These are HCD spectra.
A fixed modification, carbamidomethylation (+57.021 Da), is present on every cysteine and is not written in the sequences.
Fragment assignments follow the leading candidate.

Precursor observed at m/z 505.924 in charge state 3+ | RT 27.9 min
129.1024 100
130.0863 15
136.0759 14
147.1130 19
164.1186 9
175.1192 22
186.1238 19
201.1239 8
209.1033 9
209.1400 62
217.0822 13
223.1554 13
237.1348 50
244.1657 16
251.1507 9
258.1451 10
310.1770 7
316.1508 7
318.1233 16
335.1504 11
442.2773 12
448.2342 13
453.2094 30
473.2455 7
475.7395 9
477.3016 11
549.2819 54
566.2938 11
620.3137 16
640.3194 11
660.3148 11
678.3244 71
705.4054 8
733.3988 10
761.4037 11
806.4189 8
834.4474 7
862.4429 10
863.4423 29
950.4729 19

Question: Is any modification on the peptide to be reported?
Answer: None.

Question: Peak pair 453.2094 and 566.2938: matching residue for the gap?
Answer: The gap is 113.0844, which matches leucine or isoleucine (L/I), residue mass 113.0841.

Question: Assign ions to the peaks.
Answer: y1 175.1192; y2 335.1504; y3 448.2342; y4 549.2819; y5 678.3244; y6 806.4189; y7 863.4423; y8 950.4729; y8(2+) 475.7395; y11(2+) 640.3194; b2 237.1348; b4 453.2094; b5 566.2938; y2-17 318.1233; y5-18 660.3148; a2 209.1400; internal GK 186.1238; internal VT 201.1239; internal TD 217.0822; internal KE 258.1451; internal VTD 316.1508

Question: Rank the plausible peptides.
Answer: HVTDLSGKETICR [almost certain, 99%]

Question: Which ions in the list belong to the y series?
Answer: y1, y2, y3, y4, y5, y6, y7, y8 and y11.

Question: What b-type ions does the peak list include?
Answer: b2, b4 and b5.

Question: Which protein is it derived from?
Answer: Small ribosomal subunit protein uS11 (RPS14, P62263), residues 43 to 55.